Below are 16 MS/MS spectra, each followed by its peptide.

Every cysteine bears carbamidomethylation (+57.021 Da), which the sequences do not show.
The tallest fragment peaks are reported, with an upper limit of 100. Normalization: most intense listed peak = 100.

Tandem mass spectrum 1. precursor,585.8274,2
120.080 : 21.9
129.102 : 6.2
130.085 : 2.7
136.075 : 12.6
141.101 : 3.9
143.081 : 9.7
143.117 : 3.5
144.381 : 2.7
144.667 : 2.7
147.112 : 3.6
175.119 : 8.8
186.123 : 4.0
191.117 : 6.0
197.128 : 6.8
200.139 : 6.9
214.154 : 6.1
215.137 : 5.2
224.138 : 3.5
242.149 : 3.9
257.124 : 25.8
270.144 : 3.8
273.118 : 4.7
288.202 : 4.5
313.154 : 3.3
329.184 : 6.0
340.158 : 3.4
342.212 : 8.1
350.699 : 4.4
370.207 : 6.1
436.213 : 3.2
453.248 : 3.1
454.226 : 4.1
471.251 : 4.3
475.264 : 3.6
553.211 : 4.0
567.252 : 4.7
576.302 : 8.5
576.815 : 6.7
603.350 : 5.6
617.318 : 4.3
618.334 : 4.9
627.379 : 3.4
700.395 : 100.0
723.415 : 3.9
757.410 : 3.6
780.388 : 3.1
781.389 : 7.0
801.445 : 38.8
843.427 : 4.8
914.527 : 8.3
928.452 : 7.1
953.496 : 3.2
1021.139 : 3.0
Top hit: AANLTPSVEIR [99%]
Modified residues: none; Mass error: -0.2 ppm; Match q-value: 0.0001; Species: Caenorhabditis elegans; Precursor neutral mass: 1169.640 Da
Assigned peaks: y6 = 700.40; y7 = 801.45; b3 = 257.12; b2 = 143.08; y1 = 175.12; y8 = 914.53; a4 = 342.21; int LT-H2O = 197.13; precursor-H2O^2 = 576.82; b4 = 370.21; y5 = 603.35; int LT = 215.14; y2 = 288.20; y6^2 = 350.70; b5 = 471.25; b5-NH3 = 454.23; b5-H2O = 453.25

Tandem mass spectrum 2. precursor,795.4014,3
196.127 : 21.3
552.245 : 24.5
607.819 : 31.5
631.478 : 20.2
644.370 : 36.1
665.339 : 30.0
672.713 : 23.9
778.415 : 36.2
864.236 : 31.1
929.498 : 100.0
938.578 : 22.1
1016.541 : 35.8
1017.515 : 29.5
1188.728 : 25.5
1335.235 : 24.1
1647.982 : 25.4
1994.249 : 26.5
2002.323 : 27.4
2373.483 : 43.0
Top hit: HIDWLLYDNPTSPSTPATVTR [90%]
Modified residues: none; Mass error: +0.6 ppm; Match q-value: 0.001; Species: Caenorhabditis elegans; Precursor neutral mass: 2383.182 Da
Assigned peaks: y9 = 929.50; b6 = 778.42; y6 = 644.37; y10 = 1016.54; y12^2 = 607.82; b5 = 665.34

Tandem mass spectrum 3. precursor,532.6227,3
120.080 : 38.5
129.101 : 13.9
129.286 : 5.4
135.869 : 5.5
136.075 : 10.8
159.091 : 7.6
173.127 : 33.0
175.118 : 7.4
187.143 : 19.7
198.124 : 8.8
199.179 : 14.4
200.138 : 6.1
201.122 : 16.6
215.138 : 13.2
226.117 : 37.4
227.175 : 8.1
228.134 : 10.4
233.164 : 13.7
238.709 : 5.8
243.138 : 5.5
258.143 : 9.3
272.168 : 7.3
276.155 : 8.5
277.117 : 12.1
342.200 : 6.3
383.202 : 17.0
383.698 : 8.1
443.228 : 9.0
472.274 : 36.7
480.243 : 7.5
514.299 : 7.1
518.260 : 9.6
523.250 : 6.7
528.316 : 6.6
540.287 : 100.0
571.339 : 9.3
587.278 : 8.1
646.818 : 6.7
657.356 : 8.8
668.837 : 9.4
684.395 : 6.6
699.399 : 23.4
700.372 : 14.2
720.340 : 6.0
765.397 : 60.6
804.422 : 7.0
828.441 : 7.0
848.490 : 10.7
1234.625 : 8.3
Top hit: TVGAFEILPQPGPNR [90%]
Modified residues: none; Mass error: -0.3 ppm; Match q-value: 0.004; Species: Caenorhabditis elegans; Precursor neutral mass: 1594.846 Da
Assigned peaks: y5 = 540.29; y7 = 765.40; F immonium = 120.08; int PQ = 226.12; a2 = 173.13; y7^2 = 383.20; b2 = 201.12; int IL-CO = 199.18; int FE = 277.12; int VGA = 228.13; b3 = 258.14; int PQ-CO = 198.12; b6-H2O = 587.28; int IL = 227.18; y1 = 175.12

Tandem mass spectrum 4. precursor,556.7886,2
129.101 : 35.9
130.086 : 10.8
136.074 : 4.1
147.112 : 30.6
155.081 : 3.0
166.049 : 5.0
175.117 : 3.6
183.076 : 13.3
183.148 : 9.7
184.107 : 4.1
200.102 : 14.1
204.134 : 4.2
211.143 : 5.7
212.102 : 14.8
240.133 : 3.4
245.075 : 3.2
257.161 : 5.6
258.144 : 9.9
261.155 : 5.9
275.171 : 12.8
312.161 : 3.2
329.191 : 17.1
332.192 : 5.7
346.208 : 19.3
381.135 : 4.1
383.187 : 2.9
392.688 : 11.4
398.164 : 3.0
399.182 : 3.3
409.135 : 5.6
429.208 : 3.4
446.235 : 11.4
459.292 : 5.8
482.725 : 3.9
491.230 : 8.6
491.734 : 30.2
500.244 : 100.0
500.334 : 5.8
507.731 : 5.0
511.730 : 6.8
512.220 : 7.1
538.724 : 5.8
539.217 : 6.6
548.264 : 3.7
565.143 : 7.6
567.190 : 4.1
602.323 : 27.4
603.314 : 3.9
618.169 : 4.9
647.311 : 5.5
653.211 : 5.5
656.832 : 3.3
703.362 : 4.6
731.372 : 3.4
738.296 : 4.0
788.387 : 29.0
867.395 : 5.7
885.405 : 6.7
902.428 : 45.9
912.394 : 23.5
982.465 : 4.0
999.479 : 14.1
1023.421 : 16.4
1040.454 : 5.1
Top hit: IPNGEGVNAGGK [99%]
Modified residues: none; Mass error: +0.4 ppm; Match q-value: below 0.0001; Species: Caenorhabditis elegans; Precursor neutral mass: 1111.563 Da
Assigned peaks: y11^2 = 500.24; y10 = 902.43; y1-H2O = 129.10; y1 = 147.11; y11-NH3^2 = 491.73; y9 = 788.39; y7 = 602.32; int PN = 212.10; y11 = 999.48; y5 = 446.24; y1-NH3 = 130.09; a2 = 183.15; y10-NH3 = 885.41; y3 = 261.16; y4 = 332.19; b2 = 211.14; y2 = 204.13; int PN-CO = 184.11; y8 = 731.37; y5-NH3 = 429.21; int PNGE = 398.16

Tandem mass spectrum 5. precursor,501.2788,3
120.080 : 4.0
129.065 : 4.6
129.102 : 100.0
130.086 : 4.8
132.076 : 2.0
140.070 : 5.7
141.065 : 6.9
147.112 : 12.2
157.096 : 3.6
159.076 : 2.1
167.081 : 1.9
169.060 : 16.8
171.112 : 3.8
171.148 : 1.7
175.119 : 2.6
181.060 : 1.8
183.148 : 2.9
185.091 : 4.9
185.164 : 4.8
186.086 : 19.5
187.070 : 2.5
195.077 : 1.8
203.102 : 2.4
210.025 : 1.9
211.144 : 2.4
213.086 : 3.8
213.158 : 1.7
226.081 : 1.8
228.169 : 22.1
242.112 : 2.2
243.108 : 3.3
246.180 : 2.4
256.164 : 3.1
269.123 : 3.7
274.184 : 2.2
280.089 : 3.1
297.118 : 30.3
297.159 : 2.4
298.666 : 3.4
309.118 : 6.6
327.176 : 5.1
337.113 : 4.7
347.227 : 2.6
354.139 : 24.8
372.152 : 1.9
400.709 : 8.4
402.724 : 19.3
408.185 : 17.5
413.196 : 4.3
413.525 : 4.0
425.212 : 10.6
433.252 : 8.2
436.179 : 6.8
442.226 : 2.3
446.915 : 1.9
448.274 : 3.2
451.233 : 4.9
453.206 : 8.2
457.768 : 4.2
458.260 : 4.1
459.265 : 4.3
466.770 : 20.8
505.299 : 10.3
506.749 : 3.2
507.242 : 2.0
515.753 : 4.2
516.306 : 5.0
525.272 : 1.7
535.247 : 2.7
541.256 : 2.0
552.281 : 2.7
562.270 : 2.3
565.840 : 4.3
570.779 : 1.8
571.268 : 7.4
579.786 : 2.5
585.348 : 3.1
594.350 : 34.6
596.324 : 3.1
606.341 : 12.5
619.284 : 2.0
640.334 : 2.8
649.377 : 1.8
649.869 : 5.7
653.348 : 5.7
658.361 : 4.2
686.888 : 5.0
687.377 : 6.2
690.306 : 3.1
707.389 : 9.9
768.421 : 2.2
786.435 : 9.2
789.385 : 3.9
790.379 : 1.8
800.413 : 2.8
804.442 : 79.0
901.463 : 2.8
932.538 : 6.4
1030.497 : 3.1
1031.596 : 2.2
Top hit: EGQGVVKPTTGTTVK [99%]
Modified residues: none; Mass error: -0.1 ppm; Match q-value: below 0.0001; Species: Caenorhabditis elegans; Precursor neutral mass: 1500.815 Da
Assigned peaks: y1-H2O = 129.10; y8 = 804.44; y12^2 = 594.35; b3-H2O = 297.12; b4-H2O = 354.14; y2-H2O = 228.17; y9^2 = 466.77; int GQ = 186.09; y8^2 = 402.72; b2-H2O = 169.06; y6 = 606.34; y1 = 147.11; y5 = 505.30; y7 = 707.39; y8-H2O = 786.44; b5-H2O = 453.21; y9 = 932.54; y13-NH3^2 = 649.87; y10^2 = 516.31; y14^2 = 686.89; int TT-H2O = 185.09; y1-NH3 = 130.09; y11^2 = 565.84; y9-H2O^2 = 457.77; y9-NH3^2 = 458.26; int GV = 157.10; int GQG = 243.11; y4 = 448.27; y12-H2O^2 = 585.35; int GVV = 256.16; b6-H2O = 552.28; y3 = 347.23; b2 = 187.07; y2 = 246.18; int TT = 203.10; y10 = 1031.60; a2 = 159.08; b4 = 372.15; y13-H2O^2 = 649.38

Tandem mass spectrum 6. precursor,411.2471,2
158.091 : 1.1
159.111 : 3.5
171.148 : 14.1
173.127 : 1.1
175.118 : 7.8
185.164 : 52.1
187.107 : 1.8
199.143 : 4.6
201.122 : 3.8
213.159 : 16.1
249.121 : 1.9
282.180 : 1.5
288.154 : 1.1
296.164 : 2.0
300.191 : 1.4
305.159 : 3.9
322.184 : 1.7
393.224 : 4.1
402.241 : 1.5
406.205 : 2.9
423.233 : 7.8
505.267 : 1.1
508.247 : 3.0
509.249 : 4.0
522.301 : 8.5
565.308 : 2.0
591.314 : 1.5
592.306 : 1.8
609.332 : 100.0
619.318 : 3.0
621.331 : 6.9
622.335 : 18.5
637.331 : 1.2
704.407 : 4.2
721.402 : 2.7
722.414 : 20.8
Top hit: VLSVTFR [99%]
Modified residues: none; Mass error: -1.3 ppm; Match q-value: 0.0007; Species: Caenorhabditis elegans; Precursor neutral mass: 820.480 Da
Assigned peaks: y5 = 609.33; a2 = 185.16; y6 = 722.41; b2 = 213.16; y4 = 522.30; y1 = 175.12; y3 = 423.23; y6-H2O = 704.41; y2-NH3 = 305.16; int LS = 201.12; int SV-CO = 159.11; y3-NH3 = 406.21; y5-H2O^2 = 296.16; int TF = 249.12; int SV = 187.11; y5-NH3 = 592.31; y2 = 322.18; precursor-H2O^2 = 402.24; b3-H2O = 282.18; b3 = 300.19; y1-NH3 = 158.09; int LS-CO = 173.13; int SVT = 288.15

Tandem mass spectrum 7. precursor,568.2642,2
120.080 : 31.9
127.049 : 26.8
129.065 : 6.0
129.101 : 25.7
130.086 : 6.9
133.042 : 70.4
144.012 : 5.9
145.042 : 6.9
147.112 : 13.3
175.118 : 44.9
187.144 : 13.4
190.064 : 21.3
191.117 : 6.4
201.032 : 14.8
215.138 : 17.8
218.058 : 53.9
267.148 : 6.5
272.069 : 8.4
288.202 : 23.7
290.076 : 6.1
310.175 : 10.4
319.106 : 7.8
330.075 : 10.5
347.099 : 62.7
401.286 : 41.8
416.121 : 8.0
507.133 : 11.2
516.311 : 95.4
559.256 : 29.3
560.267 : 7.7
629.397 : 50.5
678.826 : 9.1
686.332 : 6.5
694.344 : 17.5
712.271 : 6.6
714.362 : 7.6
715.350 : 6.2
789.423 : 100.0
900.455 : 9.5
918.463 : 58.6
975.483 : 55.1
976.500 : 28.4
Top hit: CGECIDIIR [99%]
Modified residues: only the fixed ones; Mass error: -2.0 ppm; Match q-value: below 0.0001; Species: Caenorhabditis elegans; Precursor neutral mass: 1134.514 Da
Assigned peaks: y6 = 789.42; y4 = 516.31; a1 = 133.04; b3 = 347.10; y7 = 918.46; y8 = 975.48; b2 = 218.06; y5 = 629.40; y1 = 175.12; y3 = 401.29; precursor-H2O^2 = 559.26; y2 = 288.20; a2 = 190.06; b4 = 507.13; y7-H2O = 900.46; int EC-H2O = 272.07; a3 = 319.11; int EC = 290.08

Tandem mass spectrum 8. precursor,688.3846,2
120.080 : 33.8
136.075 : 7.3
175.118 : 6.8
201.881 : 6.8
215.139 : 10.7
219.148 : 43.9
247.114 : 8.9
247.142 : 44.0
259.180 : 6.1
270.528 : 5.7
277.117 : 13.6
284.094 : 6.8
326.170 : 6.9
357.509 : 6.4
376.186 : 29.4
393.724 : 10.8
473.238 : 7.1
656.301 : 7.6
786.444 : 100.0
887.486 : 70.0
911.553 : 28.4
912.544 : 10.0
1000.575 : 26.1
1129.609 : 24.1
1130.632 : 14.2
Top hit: VFEITPSQLSVR [90%]
Modified residues: none; Mass error: +2.9 ppm; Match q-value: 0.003; Species: Caenorhabditis elegans; Precursor neutral mass: 1374.755 Da
Assigned peaks: y7 = 786.44; y8 = 887.49; b2 = 247.14; a2 = 219.15; F immonium = 120.08; b3 = 376.19; y9 = 1000.58; y10 = 1129.61; int FE = 277.12; y7^2 = 393.72; int IT = 215.14; y1 = 175.12

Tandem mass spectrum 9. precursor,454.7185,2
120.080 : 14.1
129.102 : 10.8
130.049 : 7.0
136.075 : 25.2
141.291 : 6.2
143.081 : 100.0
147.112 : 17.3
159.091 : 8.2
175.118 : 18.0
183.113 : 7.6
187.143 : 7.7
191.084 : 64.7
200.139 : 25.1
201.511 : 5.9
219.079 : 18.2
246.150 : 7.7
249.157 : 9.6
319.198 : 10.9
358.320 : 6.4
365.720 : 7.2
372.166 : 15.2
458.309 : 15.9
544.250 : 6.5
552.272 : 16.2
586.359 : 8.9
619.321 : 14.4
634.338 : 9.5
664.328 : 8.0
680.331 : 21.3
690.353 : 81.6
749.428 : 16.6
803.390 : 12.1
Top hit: SMANWATK [90%]
Modified residues: none; Mass error: +0.3 ppm; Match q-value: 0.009; Species: Caenorhabditis elegans; Precursor neutral mass: 907.422 Da
Assigned peaks: y6 = 690.35; a2 = 191.08; b2 = 219.08; y1 = 147.11; int ANW = 372.17; y5 = 619.32; y7-H2O = 803.39; y3 = 319.20; y1-H2O = 129.10; W immonium = 159.09

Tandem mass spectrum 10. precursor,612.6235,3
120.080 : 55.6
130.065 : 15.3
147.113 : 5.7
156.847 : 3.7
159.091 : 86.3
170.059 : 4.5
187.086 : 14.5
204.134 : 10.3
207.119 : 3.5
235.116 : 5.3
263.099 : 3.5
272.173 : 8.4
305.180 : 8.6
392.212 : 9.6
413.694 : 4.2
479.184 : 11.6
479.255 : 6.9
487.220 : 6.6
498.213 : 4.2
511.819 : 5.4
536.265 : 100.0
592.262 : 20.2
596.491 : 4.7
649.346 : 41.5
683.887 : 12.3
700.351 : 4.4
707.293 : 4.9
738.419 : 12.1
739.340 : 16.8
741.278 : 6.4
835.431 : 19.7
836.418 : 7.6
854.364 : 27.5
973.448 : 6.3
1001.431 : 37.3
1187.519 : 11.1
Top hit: FDPHEDLFWIGSSTGK [99%]
Modified residues: none; Mass error: -2.1 ppm; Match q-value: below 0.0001; Species: Caenorhabditis elegans; Precursor neutral mass: 1834.849 Da
Assigned peaks: y6 = 536.27; W immonium = 159.09; F immonium = 120.08; y7 = 649.35; b8 = 1001.43; b7 = 854.36; y8 = 835.43; int PHEDLF = 739.34; int DPHE = 479.18; b9 = 1187.52; y2 = 204.13; y4 = 392.21; y3 = 305.18; b6 = 741.28; y1 = 147.11; int PH = 235.12; b2 = 263.10

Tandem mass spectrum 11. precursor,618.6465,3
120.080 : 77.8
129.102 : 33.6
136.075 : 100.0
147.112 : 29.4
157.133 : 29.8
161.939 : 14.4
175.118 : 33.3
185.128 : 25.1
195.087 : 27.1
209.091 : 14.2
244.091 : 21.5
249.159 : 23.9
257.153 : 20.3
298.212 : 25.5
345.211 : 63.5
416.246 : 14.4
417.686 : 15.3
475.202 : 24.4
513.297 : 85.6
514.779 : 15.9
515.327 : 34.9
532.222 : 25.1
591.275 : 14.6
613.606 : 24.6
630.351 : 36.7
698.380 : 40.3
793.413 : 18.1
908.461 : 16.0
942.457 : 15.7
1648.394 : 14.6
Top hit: LALYTTSYNEGQPAPTK [90%]
Modified residues: none; Mass error: -1.6 ppm; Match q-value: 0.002; Precursor neutral mass: 1852.918 Da
Assigned peaks: Y immonium = 136.08; y5 = 513.30; y3 = 345.21; y7 = 698.38; y1-H2O = 129.10; a2 = 157.13; y1 = 147.11; b3 = 298.21; b2 = 185.13; int NE = 244.09; y5^2 = 257.15; y4 = 416.25

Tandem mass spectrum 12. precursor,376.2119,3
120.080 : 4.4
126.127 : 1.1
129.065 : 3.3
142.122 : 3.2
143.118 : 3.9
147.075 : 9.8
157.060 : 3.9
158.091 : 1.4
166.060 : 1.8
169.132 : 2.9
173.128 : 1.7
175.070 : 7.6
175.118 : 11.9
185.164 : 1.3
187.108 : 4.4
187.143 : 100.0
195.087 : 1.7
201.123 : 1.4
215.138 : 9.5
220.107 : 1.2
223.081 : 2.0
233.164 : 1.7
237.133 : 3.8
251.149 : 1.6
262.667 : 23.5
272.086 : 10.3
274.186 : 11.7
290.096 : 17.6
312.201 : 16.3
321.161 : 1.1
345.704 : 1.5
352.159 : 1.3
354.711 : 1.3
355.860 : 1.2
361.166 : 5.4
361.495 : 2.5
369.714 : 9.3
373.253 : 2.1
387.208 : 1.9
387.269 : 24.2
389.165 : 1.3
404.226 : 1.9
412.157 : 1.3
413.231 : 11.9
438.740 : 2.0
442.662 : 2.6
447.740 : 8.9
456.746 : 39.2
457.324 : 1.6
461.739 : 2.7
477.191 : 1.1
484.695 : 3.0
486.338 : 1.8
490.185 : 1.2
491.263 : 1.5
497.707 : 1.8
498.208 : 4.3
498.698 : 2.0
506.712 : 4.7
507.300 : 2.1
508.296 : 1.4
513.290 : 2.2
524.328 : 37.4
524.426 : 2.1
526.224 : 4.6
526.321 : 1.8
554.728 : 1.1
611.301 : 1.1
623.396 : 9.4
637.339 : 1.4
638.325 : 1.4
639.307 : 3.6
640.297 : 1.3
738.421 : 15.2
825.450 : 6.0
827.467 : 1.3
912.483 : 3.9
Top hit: TLSSDVHIVR [99%]
Modified residues: none; Mass error: -0.3 ppm; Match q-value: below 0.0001; Species: Caenorhabditis elegans; Precursor neutral mass: 1125.614 Da
Assigned peaks: a2 = 187.14; y8^2 = 456.75; y4 = 524.33; y3 = 387.27; y4^2 = 262.67; int SSD = 290.10; y5^2 = 312.20; y6 = 738.42; y1 = 175.12; y7^2 = 413.23; y2 = 274.19; int SSD-H2O = 272.09; int SS-CO = 147.08; b2 = 215.14; y5 = 623.40; y6^2 = 369.71; y8-H2O^2 = 447.74; int SS = 175.07; y7 = 825.45; int SS-H2O = 157.06; y8 = 912.48; int VH = 237.13; y9^2 = 513.29; y4-NH3 = 507.30; y7-H2O^2 = 404.23; int LS-CO = 173.13; int HI = 251.15; int LS = 201.12; y1-NH3 = 158.09; int DVH = 352.16; int SSDV = 389.17

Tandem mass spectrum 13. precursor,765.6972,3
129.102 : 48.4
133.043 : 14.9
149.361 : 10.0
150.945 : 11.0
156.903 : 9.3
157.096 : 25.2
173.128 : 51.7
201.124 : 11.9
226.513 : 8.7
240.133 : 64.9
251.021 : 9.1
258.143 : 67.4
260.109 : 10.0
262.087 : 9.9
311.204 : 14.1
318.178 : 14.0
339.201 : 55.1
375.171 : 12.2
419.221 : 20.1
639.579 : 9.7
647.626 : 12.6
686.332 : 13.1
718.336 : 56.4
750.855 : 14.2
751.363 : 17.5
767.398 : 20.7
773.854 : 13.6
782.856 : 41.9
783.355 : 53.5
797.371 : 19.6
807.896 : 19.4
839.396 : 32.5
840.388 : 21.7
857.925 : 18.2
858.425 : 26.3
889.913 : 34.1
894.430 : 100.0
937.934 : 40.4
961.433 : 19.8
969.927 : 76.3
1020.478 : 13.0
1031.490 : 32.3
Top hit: GVTVCTLEGSM[+15.9949]IHPSGSFTGGGK [99%]
Modified residues: oxidation on M11; Mass error: +1.2 ppm; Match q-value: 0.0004; Species: Caenorhabditis elegans; Precursor neutral mass: 2294.070 Da
Assigned peaks: y10 = 894.43; y19^2 = 969.93; b3 = 258.14; b3-H2O = 240.13; y15^2 = 718.34; b4-H2O = 339.20; y16^2+i = 783.36; int VT-CO = 173.13; a2 = 129.10; y16^2 = 782.86; y19-CH4SO^2 = 937.93; y18^2 = 889.91; y17^2 = 839.40; y11 = 1031.49; y18-CH4SO^2+i = 858.43; b2 = 157.10; y5 = 419.22; y19-NH3^2 = 961.43; y9 = 797.37; y18-CH4SO^2 = 857.93; y16-CH4SO^2+i = 751.36; C(cam) immonium = 133.04; y16-CH4SO^2 = 750.86; y4 = 318.18; y16-H2O^2 = 773.85; y15-CH4SO^2 = 686.33; int CTL = 375.17; int VT = 201.12

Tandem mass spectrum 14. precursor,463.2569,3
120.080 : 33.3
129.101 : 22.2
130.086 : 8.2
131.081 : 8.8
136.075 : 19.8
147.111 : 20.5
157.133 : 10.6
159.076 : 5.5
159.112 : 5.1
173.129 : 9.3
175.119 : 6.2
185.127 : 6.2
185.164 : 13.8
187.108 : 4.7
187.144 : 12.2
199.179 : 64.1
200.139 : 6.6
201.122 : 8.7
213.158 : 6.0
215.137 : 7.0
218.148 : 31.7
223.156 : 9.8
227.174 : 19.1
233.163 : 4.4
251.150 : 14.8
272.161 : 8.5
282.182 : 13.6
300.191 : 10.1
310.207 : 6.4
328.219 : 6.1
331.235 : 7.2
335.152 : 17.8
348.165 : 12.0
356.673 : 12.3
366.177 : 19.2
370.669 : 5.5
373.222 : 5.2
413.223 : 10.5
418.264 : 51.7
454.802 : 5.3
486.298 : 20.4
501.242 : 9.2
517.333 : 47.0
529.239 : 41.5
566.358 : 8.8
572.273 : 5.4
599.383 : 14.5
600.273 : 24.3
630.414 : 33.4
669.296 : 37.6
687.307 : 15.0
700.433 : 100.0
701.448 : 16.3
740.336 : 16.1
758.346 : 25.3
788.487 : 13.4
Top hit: HLDYASALVSIAK [99%]
Modified residues: none; Mass error: -1.3 ppm; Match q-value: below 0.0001; Species: Caenorhabditis elegans; Precursor neutral mass: 1386.749 Da
Assigned peaks: y4 = 418.26; y5 = 517.33; b4 = 529.24; b6-H2O = 669.30; y6 = 630.41; y2 = 218.15; b7 = 758.35; b5 = 600.27; y1-H2O = 129.10; y1 = 147.11; Y immonium = 136.08; b3 = 366.18; b6-H2O^2 = 335.15; y7 = 701.45; b7-H2O = 740.34; b6 = 687.31; b2 = 251.15; int LV-CO = 185.16; int LVS-H2O = 282.18; y8 = 788.49; b3-H2O = 348.17; int AL-CO = 157.13; int LVS = 300.19; a2 = 223.16; a4 = 501.24; int AS-CO = 131.08; y2-NH3 = 201.12; int SAL = 272.16; y1-NH3 = 130.09; y3 = 331.24; y2-H2O = 200.14; int AL = 185.13; int LV = 213.16; b7-H2O^2 = 370.67; int AS = 159.08; int VS-CO = 159.11; int VS = 187.11

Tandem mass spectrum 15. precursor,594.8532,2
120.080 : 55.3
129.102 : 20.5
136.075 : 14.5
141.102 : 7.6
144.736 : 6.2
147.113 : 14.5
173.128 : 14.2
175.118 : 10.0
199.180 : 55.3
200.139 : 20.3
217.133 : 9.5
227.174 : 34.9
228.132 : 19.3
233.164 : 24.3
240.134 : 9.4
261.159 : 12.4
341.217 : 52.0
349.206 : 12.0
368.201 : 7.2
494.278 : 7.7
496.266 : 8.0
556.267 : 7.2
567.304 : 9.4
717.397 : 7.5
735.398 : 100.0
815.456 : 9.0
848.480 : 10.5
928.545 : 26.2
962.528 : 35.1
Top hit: ILNIPAAFTTK [99%]
Modified residues: none; Mass error: +0.4 ppm; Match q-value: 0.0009; Species: Caenorhabditis elegans; Precursor neutral mass: 1187.692 Da
Assigned peaks: y7 = 735.40; F immonium = 120.08; a2 = 199.18; b3 = 341.22; y9 = 962.53; b2 = 227.17; y1-H2O = 129.10; int LN-CO = 200.14; int LN = 228.13; y1 = 147.11; y3 = 349.21; y8 = 848.48; int PAA = 240.13; y5 = 567.30; y4 = 496.27; y7-H2O = 717.40; y7^2 = 368.20

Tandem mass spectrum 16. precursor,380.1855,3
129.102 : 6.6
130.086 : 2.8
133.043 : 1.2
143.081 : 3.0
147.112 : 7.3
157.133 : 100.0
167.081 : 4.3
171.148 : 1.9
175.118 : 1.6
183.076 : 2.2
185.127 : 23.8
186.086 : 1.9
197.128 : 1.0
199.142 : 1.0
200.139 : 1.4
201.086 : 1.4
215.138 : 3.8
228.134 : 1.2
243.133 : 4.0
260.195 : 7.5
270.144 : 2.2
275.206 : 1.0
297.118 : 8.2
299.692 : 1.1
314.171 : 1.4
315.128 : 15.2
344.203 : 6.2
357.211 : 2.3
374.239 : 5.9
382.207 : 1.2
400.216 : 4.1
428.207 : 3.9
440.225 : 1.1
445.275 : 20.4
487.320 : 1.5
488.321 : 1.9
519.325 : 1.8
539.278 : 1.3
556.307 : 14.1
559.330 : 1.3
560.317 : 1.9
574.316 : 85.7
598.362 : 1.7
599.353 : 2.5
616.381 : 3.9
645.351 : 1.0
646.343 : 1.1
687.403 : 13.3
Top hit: QMCAELMKK [90%]
Modified residues: only the fixed ones; Mass error: +0.2 ppm; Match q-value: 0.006; Species: Caenorhabditis elegans; Precursor neutral mass: 1137.535 Da
Assigned peaks: y1 = 147.11; y1-H2O = 129.10; y1-NH3 = 130.09; y4 = 519.33; C(cam) immonium = 133.04; y7^2 = 440.23; y2 = 275.21

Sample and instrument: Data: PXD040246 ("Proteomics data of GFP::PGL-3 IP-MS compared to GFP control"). The sample was taken from Caenorhabditis elegans. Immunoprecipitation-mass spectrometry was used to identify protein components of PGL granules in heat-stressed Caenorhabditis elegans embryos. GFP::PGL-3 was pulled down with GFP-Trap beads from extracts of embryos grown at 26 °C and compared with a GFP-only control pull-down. Embryo extracts incubated with GFP-Trap beads, washed, boiled in SDS buffer, SDS-PAGE and in-gel digestion; nanoLC (C18, 73-min gradient) on Orbitrap Exploris 480 with FAIMS Pro (CV -45/-65), DDA, label-free quantification. Sample details: material: embryos; treatment: heat stress (26 °C); extract: GFP-Trap immunoprecipitation. For digestion, trypsin was used. The fragmentation method was HCD, and the measurements were made on Orbitrap Exploris 480.